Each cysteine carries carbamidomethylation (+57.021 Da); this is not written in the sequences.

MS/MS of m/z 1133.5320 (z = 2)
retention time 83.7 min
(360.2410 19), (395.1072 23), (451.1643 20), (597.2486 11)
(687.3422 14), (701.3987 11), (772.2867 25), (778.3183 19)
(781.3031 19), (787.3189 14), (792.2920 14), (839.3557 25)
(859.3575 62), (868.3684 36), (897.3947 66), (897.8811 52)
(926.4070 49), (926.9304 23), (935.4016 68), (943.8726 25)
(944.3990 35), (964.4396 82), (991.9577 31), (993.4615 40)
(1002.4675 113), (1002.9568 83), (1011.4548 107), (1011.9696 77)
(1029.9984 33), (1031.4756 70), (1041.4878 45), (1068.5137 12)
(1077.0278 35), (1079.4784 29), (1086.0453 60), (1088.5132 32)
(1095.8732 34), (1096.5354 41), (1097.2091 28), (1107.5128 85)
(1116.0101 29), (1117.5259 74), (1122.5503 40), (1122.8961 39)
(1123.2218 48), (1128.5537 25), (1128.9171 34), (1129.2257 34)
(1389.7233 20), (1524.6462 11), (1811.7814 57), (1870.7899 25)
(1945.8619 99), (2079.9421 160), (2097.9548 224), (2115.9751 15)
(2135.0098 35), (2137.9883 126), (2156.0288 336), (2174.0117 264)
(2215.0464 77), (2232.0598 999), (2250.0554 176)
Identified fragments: no assignments
Proposed peptides: no confident match
Observed mass: 2265.049 Da

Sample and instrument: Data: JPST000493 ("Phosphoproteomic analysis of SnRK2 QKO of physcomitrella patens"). Experimental condition: organism: Physcomitrella patens. Proteolysis: trypsin. Tandem mass spectra were obtained on TripleTOF 5600.